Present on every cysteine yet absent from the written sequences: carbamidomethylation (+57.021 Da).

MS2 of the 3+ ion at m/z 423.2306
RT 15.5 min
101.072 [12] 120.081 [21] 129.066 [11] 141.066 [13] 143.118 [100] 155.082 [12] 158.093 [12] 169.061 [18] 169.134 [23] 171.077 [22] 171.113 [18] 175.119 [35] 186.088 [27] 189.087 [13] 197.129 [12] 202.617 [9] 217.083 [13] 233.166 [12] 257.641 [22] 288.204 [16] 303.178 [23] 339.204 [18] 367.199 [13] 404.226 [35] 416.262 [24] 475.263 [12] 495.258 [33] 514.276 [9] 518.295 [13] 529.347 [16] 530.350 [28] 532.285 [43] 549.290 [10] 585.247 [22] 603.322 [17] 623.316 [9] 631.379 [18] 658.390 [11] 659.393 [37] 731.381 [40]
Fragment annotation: 175.119 = y1, 303.178 = y3, 404.226 = y4, 202.617 = y4^2, 475.263 = y5, 532.285 = y6, 603.322 = y7, 731.381 = y9, 549.290 = y13^2, 171.113 = b2, 158.093 = y1-NH3, 514.276 = y6-H2O, 257.641 = y6-H2O^2, 143.118 = a2, 101.072 = int GA-CO, 129.066 = int GA, 155.082 = int GP, 169.134 = int PV-CO, 171.077 = int P(+15.99)G, 197.129 = int PV, 367.199 = int P(+15.99)GPV, 495.258 = int P(+15.99)GPVGA
Potential peptides: {"GIP(+15.99)GPVGAAGATGAR": 0.65}

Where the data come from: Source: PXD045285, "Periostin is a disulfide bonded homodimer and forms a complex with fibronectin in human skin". The origin of the sample is Homo sapiens. The peptides result from digestion with trypsin. MS/MS on Orbitrap Eclipse, fragmentation by HCD.